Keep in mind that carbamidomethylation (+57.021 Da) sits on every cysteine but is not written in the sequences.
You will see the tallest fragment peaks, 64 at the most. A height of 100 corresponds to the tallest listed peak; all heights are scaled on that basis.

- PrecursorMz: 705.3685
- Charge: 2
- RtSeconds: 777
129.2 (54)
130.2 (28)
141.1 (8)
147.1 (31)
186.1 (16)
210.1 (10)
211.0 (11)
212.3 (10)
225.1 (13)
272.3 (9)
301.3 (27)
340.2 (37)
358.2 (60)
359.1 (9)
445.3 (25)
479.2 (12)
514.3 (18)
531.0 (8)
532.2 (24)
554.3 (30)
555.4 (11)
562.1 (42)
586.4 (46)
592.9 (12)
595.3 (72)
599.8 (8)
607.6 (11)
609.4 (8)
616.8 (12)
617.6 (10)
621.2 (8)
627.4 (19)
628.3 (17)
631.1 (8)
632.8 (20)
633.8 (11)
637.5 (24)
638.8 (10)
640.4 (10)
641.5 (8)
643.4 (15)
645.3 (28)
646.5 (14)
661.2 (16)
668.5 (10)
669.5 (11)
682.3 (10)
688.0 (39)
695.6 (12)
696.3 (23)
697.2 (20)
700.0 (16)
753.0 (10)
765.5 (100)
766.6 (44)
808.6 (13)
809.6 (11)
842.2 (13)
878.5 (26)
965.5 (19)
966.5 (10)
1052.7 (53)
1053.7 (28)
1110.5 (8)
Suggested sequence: GYHSSLPNPRPGK 99%
PTMs: none
Elemental formula: C62H96N20O18
Mass error: +0.9 ppm
Share of listed intensity explained: 57%
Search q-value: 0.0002
From protein: Semaphorin-7A (SEMA7A, O75326)
Protein positions: 353-365
Organism: Homo sapiens
Precursor neutral mass: 1408.722 Da
Peak labels:
y7	765.5
y11²⁺	595.3
b3	358.2
y1-H2O	129.2
y10	1052.7
y7 13C	766.6
b3-H2O	340.2
y1	147.1
y5	554.3
b6	645.3
y10 13C	1053.7
y3	301.3
y8	878.5
b4	445.3
b5	532.2
prec-H2O²⁺	696.3
b6-H2O	627.4
y9	965.5
b5-H2O	514.3
y2-H2O	186.1
y5 13C	555.4
y6	668.5
y9 13C	966.5
b3 13C	359.1

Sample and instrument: Sample organism: Homo sapiens. Experimental condition: material: cerebrospinal fluid; time: first demyelinating attack. Protein digestion was performed with trypsin. Instrument used: Orbitrap Fusion. MS2 resolution: low (0.5 m/z tolerance).